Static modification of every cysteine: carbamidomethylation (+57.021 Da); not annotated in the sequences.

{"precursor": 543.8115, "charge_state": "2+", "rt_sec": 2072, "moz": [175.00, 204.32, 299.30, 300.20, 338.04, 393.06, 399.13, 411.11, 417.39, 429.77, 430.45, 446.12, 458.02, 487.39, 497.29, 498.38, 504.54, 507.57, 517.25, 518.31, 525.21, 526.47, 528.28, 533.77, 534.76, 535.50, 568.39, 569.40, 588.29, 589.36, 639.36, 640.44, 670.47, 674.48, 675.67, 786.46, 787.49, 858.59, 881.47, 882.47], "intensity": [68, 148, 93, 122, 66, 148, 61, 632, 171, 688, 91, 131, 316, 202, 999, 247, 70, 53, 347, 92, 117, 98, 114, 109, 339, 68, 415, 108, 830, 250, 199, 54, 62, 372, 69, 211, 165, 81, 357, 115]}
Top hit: LDALKELER (99%)
PTMs: none
Formula: C47H83N13O16
Calculated monoisotopic mass: 1085.6081 Da
Precursor error: +0.3 ppm
Intensity explained: 27%
Cleavages seen: 6 of 8
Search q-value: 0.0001
Observed mass: 1085.608 Da
Stretches of unproven order: K5-E6, L7-E8
Ions assigned: 175.00 (y1), 417.39 (y3), 674.48 (y5), 338.04 (y5^2), 858.59 (y7), 429.77 (y7^2), 487.39 (y8^2), 300.20 (b3), 670.47 (b6), 399.13 (y3-18), 528.28 (y4-18), 534.76 (precursor-18^2), 675.67 (y5 13C)

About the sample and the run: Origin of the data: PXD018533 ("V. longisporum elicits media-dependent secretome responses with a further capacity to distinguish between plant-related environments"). Taxon: Verticillium longisporum. Sample conditions: strain: Vl43; material: culture supernatant (exoproteome); medium: simulated xylem medium; time: 4 days in test medium after 4 days pre-culture. The digest was prepared with trypsin. Data were collected with CID fragmentation on LTQ Orbitrap Velos. Low-resolution MS/MS; allow 0.5 m/z on fragment masses.